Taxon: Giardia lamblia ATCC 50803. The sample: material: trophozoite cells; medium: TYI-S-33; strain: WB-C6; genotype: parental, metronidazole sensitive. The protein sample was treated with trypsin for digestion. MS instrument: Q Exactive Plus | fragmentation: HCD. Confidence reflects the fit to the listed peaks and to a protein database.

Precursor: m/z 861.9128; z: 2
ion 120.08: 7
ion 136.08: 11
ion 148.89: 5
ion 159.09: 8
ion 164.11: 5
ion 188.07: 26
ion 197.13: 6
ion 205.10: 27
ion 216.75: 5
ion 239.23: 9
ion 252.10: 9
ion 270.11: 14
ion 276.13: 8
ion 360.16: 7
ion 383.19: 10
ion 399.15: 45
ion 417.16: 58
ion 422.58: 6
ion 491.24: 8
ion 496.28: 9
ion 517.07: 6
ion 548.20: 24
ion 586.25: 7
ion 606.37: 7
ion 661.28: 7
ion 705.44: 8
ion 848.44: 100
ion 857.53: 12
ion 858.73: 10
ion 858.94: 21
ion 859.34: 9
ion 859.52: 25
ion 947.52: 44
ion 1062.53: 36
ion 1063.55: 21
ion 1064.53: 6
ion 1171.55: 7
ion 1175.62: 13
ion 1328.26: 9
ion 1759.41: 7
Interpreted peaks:
848.44,y7
417.16,b4
399.15,b4-H2O
947.52,y8
1062.53,y9
548.20,b5
270.11,b3-H2O
1175.62,y10
491.24,y4
360.16,int(MLD)
120.08,immonium F
661.28,b6
197.13,int(VP)
Leading candidate: [+42.0106]-ASSEMLDVPLFMANR
How sure: 0.90
Mods: acetylation on the N-terminus | Elemental formula: C74H119N19O24S2 | Theoretical neutral mass: 1721.8117 Da | Error: -0.4 ppm | Bonds covered: 6 of 14 | Protein's organism: Giardia intestinalis | Neutral mass: 1721.811 Da | Stretches of unproven order: A1-E4, P9-F11, M12-R15